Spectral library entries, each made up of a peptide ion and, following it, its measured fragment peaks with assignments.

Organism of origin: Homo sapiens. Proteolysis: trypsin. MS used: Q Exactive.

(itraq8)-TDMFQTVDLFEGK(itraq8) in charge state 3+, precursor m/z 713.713
451.315  100 "y1+"
201.182  97
552.363  77
404.278  74
219.193  72
660.396  69
652.323  62 "b3+"
508.336  54 "y2+"
521.284  47 "b2+"
305.209  47 "tag ion"
418.293  46
143.100  45
902.522  43
799.391  41 "b4+"
145.100  41
101.071  38 "Imm-Q"
532.336  36
203.184  35
255.086  35
773.483  34
221.194  32
752.482  31
175.119  31
141.093  29
637.378  29 "y3+"
240.098  28
147.109  27
136.076  25
110.072  25
129.066  23
145.110  23
102.055  22 "Imm-E"
927.448  22 "b5+"
784.446  21 "y4+"
201.124  21
259.092  21
1159.620  21
173.128  20
665.449  20
1031.565  19
Posterior probability: 99%

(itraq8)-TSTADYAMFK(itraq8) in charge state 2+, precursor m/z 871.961
201.183  100
203.184  66
780.399  54 "b5+"
451.315  45 "y1+"
219.192  44
147.109  42
143.101  37
163.098  33
1014.501  32 "b7+"
388.245  31
145.100  31
205.190  30
162.095  29
141.093  29
221.195  27
160.088  24
406.257  24 "b1+"
434.250  24
305.208  23
175.119  21
362.230  21
136.076  21 "Imm-Y"
943.462  21 "b6+"
255.087  20
145.110  19
598.385  19 "y2+"
259.093  18
1438.723  18
468.274  17
159.104  16
139.087  16
163.111  15
729.425  14 "y3+"
963.526  13 "y5+"
619.370  13
110.072  13
149.117  12
223.201  12
719.418  12
1145.549  11 "b8+"
Posterior probability: 99%

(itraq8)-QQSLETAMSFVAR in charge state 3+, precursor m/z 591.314
433.269  100 "b1+"
579.326  76 "y5+"
710.365  67 "y6+"
648.360  57 "b3+"
630.349  53 "b3-H2O+"
175.119  47 "y1+"
561.326  47 "b2+"
153.108  43
315.678  39
882.450  38 "y8+"
781.402  31 "y7+"
1011.495  28 "y9+"
492.293  26 "y4+"
136.076  22
761.443  22 "b4+"
101.071  21 "Imm-Q"
198.087  19
890.485  19 "b5+"
324.683  18
104.053  17 "Imm-M"
145.098  17
213.087  17
345.225  16 "y3+"
305.210  15
533.821  15
246.156  15 "y2+"
229.130  15 "y2-NH3+"
973.523  15 "b6-H2O+"
201.183  15
235.108  15 "int SF"
102.055  15 "Imm-E"
173.128  14
631.344  14
207.113  13 "int SF-CO"
217.137  13
158.092  13 "y1-NH3+"
993.481  12 "y9-H2O+"
219.194  11
405.273  11 "a1+"
127.087  11
Posterior probability: 99%

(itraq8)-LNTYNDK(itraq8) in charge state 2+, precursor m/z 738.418
201.183  100
418.294  52 "b1+"
219.193  49
203.184  46
451.315  45 "y1+"
143.100  42
147.109  29
305.210  29 "tag ion"
145.100  26
532.337  26 "b2+"
205.190  25
1171.653  24
141.093  24
145.110  23
221.194  21
1025.518  15 "b6+"
162.095  13
139.087  13
163.111  13
175.119  13
161.110  12
390.299  12 "a1+"
633.385  12 "b3+"
404.278  12
160.088  11
149.117  11
304.227  11
188.111  10
1058.540  10 "y6+"
588.346  10
136.076  9 "Imm-Y"
680.384  9 "y3+"
141.103  9
1170.447  9
566.342  9 "y2+"
159.104  9
223.201  8
374.232  8
533.329  8
910.486  7 "b5+"
Posterior probability: 99%

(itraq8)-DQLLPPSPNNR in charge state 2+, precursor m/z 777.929
781.396  100 "y7+"
420.237  76 "b1+"
548.295  54 "b2+"
661.379  53 "b3+"
163.098  53
201.183  42
162.095  41
160.088  33
774.463  32 "b4+"
764.371  25 "y7-NH3+"
1250.648  25
633.386  23 "a3+"
175.119  22 "y1+"
305.209  22
894.482  19 "y8+"
1135.627  19 "y10+"
143.100  19
203.184  18
219.193  17
145.100  16
684.342  14 "y6+"
147.109  14
362.230  14
141.093  13
158.081  12
159.104  12
404.277  12
500.260  11 "y4+"
418.292  11
110.072  11
520.301  10 "a2+"
145.110  10
721.360  9
483.232  9 "y4-NH3+"
746.477  9
163.111  9
221.194  8
1007.562  8 "y9+"
625.294  8
205.191  8
Posterior probability: 99%